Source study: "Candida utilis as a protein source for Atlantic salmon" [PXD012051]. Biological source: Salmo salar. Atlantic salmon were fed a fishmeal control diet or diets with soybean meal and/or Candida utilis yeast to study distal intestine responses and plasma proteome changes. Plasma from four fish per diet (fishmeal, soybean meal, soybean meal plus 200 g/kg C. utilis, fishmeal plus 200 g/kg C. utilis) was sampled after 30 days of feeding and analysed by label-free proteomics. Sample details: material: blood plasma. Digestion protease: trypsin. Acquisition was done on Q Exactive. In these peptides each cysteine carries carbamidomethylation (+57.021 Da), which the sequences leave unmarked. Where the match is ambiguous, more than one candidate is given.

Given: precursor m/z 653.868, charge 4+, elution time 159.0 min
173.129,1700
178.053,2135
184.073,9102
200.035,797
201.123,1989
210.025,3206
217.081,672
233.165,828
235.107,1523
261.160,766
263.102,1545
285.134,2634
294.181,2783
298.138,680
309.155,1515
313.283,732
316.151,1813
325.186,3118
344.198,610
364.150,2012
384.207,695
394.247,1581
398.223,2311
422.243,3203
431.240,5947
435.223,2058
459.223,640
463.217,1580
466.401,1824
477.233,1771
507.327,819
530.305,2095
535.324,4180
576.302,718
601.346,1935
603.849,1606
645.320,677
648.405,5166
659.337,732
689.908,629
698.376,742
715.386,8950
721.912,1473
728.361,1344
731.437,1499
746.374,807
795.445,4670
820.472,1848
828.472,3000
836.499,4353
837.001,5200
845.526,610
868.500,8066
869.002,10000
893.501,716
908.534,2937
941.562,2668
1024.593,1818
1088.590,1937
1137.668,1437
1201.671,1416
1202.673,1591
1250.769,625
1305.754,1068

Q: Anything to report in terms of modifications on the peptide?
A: Yes. On the peptide: oxidation on M15.

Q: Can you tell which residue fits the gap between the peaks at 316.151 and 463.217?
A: Gap 147.066: phenylalanine (F), residue mass 147.068.

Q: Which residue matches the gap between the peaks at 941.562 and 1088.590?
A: That is a gap of 147.028, so it matches methionine (M) with oxidation (residue mass 147.035).

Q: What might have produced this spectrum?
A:
  VTDFLTSLPPNLLLM[Oxidation]LINAVHFK	99%

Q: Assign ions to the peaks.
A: 294.181: y2 | 431.240: y3 | 530.305: y4 | 601.346: y5 | 715.386: y6 | 828.472: y7 | 941.562: y8 | 1088.590: y9 | 1201.671: y10 | 868.500: y15 2+ | 201.123: b2 | 316.151: b3 | 463.217: b4 | 576.302: b5 | 1024.593: y9-CH4SO | 1250.769: y11-CH4SO | 836.499: y15-CH4SO 2+ | 298.138: b3-H2O | 659.337: b6-H2O | 746.374: b7-H2O | 173.129: a2 | 435.223: a4 | 309.155: int. PPN | 325.186: int. PNL | 364.150: int. TDF | 477.233: int. TDFL | 535.324: int. PPNLL | 648.405: int. PPNLLL | 837.001: y15-CH4SO 2+ iso1 | 869.002: y15 2+ iso1 | 1202.673: y10 iso1

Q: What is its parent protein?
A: Alpha-2-antiplasmin isoform X1 (LOC106612935, A0A1S3T0F6), residues 268 to 290; it is shared, with other genes numbering 1.

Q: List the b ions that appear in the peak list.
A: b2, b3, b4 and b5.

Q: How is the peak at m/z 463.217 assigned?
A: m/z 463.217 = b4; the first 4 residues (VTDF), charge 1+.